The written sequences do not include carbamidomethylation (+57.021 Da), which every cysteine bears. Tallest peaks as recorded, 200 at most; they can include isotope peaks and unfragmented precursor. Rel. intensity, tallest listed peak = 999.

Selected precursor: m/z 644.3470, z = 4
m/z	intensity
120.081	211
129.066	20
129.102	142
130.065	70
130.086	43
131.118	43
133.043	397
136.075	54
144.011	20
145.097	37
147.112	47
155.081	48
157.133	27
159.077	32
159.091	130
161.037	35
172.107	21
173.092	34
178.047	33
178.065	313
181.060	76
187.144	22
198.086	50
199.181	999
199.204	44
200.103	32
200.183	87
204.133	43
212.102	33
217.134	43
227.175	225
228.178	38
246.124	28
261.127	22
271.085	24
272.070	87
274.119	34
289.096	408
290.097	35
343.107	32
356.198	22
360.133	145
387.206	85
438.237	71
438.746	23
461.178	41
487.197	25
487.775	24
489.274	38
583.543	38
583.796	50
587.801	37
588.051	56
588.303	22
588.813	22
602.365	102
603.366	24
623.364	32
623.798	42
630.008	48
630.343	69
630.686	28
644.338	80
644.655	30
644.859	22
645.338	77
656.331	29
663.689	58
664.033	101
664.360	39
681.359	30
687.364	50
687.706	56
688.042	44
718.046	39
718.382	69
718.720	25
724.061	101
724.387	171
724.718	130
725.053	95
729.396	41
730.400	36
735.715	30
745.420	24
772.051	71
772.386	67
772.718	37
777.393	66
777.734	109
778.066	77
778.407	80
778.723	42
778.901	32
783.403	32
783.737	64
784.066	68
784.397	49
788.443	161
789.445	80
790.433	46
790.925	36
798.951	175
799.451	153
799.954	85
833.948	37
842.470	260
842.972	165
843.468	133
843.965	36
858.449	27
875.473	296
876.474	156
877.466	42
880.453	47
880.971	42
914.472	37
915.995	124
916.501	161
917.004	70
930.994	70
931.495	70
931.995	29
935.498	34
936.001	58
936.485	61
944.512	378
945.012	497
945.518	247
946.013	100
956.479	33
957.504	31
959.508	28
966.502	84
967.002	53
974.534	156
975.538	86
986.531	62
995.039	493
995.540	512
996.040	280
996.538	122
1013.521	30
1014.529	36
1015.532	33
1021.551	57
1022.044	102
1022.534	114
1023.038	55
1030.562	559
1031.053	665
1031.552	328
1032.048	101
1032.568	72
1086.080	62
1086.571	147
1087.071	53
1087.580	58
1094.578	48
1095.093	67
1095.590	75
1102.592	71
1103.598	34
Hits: {"LICQATGFSPRQIQVSWLREGK": "almost certain"}
Mass error: +2.0 ppm
Explained intensity: 65%
Bonds covered: 16 of 21
Species: Homo sapiens
Peak assignments: y1 +K (147.11), y2 +G (204.13), y4 +RE (489.27), y5 +L (602.37), y6 +W (788.44), y7 +S (875.47), y7++ (438.24), y8 +V (974.53), y8++ (487.78), y9 +Q (1102.59), y13++ (798.95), y14++ +S (842.47), y15++ +F (916.00), y16++ +G (944.51), y16+++ (630.01), y17++ +T (995.04), y17+++ (663.69), y18++ +A (1030.56), y18+++ (687.36), y19++ +Q (1094.58), y20+++ +C (783.40), y20++++ (587.80), b2 +LI (227.18), b3 +C (387.21), y1-H2O (129.10), y1-NH3 (130.09), y7-NH3 (858.45), y8-NH3 (957.50), y13-NH3++ (790.43), y14-NH3++ (833.95), y16-H2O++ (935.50), y16-NH3++ (936.00), y17-NH3++ (986.53), y18-H2O++ (1021.55), y18-NH3++ (1022.04), y19-NH3++ (1086.08), a2 (199.18), internal AT-CO (145.10), internal AT-H2O (155.08), internal TG (159.08), internal QA-CO (172.11), internal AT (173.09), internal QA (200.10), internal IC-CO (246.12), internal IC (274.12), internal CQ (289.10), internal CQA (360.13), internal CQAT (461.18), internal PRQIQ (623.36), immonium F (120.08), immonium C(cam) (133.04), immonium W (159.09), a2 iso1 (200.18), b2 iso1 (228.18), internal CQ iso1 (290.10), y20++++ iso1 (588.05), y20++++ iso2 (588.30), y5 iso1 (603.37), y16+++ iso1 (630.34), y20+++ iso1 (783.74), y20+++ iso2 (784.07), y20+++ iso3 (784.40), y6 iso1 (789.45), y13++ iso1 (799.45), y13++ iso2 (799.95), y14++ iso1 (842.97), y14++ iso2 (843.47), y14++ iso3 (843.97), y7 iso1 (876.47), y15++ iso1 (916.50), y15++ iso2 (917.00), y16++ iso1 (945.01), y16++ iso2 (945.52), y16++ iso3 (946.01), y8 iso1 (975.54), y17++ iso1 (995.54), y17++ iso2 (996.04), y17++ iso3 (996.54), y9 iso1 (1103.60)

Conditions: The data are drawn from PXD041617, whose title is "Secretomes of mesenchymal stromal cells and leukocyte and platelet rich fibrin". This one is from Homo sapiens. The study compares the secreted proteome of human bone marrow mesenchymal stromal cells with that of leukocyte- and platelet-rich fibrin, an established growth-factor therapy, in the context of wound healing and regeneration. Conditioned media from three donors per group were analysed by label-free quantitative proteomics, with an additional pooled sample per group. Sample details: material: L-PRF conditioned medium; extract: conditioned medium, 3 kDa ultrafiltration. The peptides result from digestion with trypsin. The mass spectrometer used was LTQ Orbitrap Elite, with HCD as the fragmentation method.